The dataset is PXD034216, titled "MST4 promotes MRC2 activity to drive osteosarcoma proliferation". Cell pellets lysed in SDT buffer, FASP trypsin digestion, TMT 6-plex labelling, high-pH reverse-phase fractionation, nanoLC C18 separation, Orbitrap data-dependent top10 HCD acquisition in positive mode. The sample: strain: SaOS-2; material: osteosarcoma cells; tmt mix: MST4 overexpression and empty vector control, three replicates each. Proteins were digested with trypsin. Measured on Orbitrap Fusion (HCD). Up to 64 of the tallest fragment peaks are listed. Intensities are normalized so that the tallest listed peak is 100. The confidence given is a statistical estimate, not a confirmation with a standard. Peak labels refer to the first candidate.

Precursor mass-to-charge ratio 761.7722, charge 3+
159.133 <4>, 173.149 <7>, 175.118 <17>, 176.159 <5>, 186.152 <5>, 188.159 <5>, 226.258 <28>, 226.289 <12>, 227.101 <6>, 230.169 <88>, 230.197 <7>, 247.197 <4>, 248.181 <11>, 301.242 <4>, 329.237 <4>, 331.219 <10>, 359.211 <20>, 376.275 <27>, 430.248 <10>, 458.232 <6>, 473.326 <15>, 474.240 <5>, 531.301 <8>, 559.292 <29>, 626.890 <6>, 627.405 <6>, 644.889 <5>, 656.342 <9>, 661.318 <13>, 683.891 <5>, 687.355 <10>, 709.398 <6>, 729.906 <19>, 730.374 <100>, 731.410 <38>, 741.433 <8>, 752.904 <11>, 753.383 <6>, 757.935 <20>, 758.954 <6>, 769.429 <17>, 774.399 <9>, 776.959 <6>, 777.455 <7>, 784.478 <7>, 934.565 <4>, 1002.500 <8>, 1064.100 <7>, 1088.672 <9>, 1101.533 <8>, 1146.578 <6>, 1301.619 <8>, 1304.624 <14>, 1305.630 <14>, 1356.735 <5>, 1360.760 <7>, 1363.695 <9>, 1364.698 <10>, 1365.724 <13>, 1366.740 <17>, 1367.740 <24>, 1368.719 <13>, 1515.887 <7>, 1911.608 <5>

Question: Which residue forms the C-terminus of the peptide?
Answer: The residue is lysine (K).

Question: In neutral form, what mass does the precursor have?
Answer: With 1.00728 as the proton mass, (m/z − 1.00728) × 3 = 2282.295 Da.

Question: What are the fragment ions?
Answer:
230.169,tag ion
331.219,a1
359.211,b1
376.275,y1
430.248,b2
531.301,a3
559.292,b3
644.889,y7++
656.342,b4
731.410,y4
741.433,a5
757.935,y9++
769.429,b5
776.959,b10++
777.455,b10++ isotope
784.478,internal PETVK[+229.1629]
1088.672,y5

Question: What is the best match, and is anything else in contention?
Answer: [+229.1629]-EAEPIPETVK[+229.1629]PEEK[+229.1629] (confidence 99%)